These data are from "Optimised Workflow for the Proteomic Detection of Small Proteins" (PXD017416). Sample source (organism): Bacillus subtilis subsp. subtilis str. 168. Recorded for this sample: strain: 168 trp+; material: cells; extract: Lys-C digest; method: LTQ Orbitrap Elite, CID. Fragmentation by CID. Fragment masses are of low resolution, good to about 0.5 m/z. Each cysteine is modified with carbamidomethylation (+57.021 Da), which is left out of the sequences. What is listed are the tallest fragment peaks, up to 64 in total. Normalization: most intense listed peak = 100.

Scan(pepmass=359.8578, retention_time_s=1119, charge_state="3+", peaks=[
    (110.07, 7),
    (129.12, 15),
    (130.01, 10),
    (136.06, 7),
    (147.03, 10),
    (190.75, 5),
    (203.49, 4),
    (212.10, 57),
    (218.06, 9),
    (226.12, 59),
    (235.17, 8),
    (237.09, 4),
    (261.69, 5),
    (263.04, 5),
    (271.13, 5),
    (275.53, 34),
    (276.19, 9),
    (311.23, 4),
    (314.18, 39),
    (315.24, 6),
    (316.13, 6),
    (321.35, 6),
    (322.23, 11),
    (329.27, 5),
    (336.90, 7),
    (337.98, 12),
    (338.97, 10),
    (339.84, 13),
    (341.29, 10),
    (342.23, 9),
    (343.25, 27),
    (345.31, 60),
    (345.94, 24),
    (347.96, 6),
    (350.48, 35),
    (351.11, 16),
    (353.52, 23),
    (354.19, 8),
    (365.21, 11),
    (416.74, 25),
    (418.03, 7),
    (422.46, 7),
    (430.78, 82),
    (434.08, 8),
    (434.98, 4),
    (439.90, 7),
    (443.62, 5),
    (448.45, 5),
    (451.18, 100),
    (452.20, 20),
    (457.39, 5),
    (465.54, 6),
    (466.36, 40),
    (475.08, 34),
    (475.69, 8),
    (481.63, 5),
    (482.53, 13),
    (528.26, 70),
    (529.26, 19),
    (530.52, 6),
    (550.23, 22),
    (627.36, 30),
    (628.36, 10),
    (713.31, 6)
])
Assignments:
y1	147.03
y2	218.06
y3	365.21
y4	528.26
y5	627.36
y8++	439.90
b4	451.18
b4++	226.12
b5	550.23
b5++	275.53
b6	713.31
b7++	430.78
b8++	466.36
y1-H2O or b2++	129.12
b3 or y5++	314.18
p-H2O+++	354.19
immonium H	110.07
immonium Y	136.06
b4 isotope	452.20
y4 isotope	529.26
y5 isotope	628.36
Likeliest peptide: (+43.01)-RGGHVYFAK, likely